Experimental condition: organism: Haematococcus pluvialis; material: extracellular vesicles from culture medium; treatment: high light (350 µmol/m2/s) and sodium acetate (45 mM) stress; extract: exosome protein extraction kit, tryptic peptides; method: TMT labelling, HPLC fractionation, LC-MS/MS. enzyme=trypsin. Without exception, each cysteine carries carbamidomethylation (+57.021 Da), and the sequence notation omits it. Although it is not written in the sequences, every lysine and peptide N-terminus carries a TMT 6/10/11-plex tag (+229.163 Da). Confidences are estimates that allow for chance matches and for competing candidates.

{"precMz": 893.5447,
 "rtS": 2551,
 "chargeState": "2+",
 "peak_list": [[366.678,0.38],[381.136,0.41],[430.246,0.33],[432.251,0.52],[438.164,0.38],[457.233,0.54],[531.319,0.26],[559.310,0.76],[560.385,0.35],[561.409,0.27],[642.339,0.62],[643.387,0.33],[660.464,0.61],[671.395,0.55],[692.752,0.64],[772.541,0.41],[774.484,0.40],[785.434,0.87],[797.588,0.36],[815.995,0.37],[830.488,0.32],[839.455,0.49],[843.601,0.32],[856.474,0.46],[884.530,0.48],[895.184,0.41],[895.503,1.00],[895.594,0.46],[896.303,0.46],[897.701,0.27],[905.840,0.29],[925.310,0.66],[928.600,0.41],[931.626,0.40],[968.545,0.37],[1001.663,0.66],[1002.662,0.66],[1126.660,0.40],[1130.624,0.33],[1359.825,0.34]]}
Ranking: {"AEQLNASAIVLAK": "almost certain"}
Formula: C74[13C]8H142N18[15N]2O23
Calculated monoisotopic mass: 1785.0766 Da
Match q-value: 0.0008
Fragment matches:
785.434	b(5)
1001.663	y(8)
1002.662	y(8) M+1
671.395	b(4)
839.455	b(6)-NH3
884.530	p-H2O++
856.474	b(6)
772.541	y(5)
430.246	b(2)
843.601	y(6)